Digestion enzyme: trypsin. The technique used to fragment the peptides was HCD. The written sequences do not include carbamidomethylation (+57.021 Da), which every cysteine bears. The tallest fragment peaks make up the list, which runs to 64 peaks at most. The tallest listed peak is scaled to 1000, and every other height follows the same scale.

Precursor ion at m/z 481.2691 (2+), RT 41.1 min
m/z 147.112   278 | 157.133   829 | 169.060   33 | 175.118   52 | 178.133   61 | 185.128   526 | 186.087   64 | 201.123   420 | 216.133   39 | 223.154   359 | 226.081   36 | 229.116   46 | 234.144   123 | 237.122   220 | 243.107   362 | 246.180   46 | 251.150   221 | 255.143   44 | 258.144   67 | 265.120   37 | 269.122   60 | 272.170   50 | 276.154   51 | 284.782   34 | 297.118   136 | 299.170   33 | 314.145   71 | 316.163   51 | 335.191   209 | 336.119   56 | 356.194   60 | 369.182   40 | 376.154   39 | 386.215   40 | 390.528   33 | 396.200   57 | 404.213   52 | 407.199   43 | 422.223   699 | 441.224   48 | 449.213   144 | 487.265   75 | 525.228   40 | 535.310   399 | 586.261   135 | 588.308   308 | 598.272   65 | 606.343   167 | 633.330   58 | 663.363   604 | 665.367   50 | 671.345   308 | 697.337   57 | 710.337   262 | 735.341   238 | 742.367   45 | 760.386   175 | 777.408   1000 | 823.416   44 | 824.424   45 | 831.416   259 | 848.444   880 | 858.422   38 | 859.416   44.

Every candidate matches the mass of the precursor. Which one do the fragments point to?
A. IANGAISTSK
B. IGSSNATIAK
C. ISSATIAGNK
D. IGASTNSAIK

Candidate A. Compare the matched b and y ions: 12 for A, 3 for B, 3 for C and 2 for D.

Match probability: 99%
What each peak is: 147.11 y1 | 157.13 a2 | 185.13 b2 | 186.09 int. AN | 201.12 int. IS | 216.13 y2-H2O | 234.14 y2 | 243.11 int. ANG | 299.17 b3 | 314.15 int. ANGA | 335.19 y3 | 356.19 b4 | 404.21 y4-H2O | 422.22 y4 | 535.31 y5 | 606.34 y6 | 663.36 y7 | 760.39 y8-NH3 | 777.41 y8 | 831.42 y9-NH3 | 848.44 y9
Likely interfering peptide: DLM(ox)TTNPR [z=2] - 175.12 y1 | 229.12 b2 | 272.17 y2 | 376.15 b3 | 386.22 y3 | 588.31 y5 | 735.34 y6